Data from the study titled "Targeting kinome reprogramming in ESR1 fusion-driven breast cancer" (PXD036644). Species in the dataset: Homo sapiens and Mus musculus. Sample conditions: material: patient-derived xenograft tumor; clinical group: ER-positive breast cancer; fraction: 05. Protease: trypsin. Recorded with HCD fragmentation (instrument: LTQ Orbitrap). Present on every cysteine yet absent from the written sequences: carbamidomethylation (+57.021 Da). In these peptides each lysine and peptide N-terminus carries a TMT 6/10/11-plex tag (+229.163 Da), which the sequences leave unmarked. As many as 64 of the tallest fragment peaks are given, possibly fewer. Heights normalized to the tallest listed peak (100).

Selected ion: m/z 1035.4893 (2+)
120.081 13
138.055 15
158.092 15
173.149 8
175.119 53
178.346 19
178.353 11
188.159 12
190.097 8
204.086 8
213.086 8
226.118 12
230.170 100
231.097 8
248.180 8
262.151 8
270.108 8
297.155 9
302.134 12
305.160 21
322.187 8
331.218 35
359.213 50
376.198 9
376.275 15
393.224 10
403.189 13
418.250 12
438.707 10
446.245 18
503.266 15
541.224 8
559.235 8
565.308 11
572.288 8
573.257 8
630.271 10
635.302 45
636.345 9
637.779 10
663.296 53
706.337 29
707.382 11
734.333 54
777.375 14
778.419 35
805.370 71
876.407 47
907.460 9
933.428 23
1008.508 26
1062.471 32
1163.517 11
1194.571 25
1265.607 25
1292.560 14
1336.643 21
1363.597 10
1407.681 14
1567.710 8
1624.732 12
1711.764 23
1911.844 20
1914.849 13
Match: ESGCAAAGETEAAAATAFR (0.99)
Chemical formula: C82[13C]4H137N24[15N]O32S | Mass error: -2.2 ppm | Intensity explained: 80% | Order not fixed by the main ion series: A15-T16
Annotation: 175.119 y1 | 322.187 y2 | 393.224 y3 | 565.308 y5 | 636.345 y6 | 707.382 y7 | 778.419 y8 | 907.460 y9 | 1008.508 y10 | 1194.571 y12 | 1265.607 y13 | 1336.643 y14 | 1407.681 y15 | 1567.710 y16 | 1624.732 y17 | 1711.764 y18 | 359.213 b1 | 446.245 b2 | 503.266 b3 | 663.296 b4 | 734.333 b5 | 805.370 b6 | 876.407 b7 | 933.428 b8 | 1062.471 b9 | 1163.517 b10 | 1292.560 b11 | 1363.597 b12 | 158.092 y1-NH3 | 305.160 y2-NH3 | 376.198 y3-NH3 | 331.218 a1 | 418.250 a2 | 635.302 a4 | 706.337 a5 | 777.375 a6 | 213.086 ET-H2O internal | 231.097 ET internal | 302.134 TEA internal | 120.081 immonium F | 230.170 whole tag